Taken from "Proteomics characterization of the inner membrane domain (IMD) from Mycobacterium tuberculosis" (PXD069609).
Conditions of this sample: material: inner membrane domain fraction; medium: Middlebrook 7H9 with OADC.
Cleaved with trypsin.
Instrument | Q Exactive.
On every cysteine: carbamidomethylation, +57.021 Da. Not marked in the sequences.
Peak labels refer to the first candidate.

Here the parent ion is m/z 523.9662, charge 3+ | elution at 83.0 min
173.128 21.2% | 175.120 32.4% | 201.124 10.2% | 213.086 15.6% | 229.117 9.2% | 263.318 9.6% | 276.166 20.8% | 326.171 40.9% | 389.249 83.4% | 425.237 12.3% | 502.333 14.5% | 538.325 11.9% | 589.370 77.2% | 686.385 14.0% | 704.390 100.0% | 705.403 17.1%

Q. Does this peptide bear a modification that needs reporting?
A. No.

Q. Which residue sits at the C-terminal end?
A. Arginine, symbol R.

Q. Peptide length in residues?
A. 15 residues long.

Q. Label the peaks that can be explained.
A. y6 704.390; y3 389.249; y5 589.370; b3 326.171; y1 175.120; SL-CO internal 173.128; y2 276.166; y6 isotope 705.403; PD internal 213.086; y4 502.333; y6-H2O 686.385; PDLV internal 425.237; b5 538.325; SL internal 201.124; DL internal 229.117

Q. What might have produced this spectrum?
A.
  LPDLVGASLDSLLTR - confident, 99%

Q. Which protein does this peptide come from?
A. Serine acetyltransferase (cysE, P95231), residues 183 to 197.

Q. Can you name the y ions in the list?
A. y1, y2, y3, y4, y5 and y6.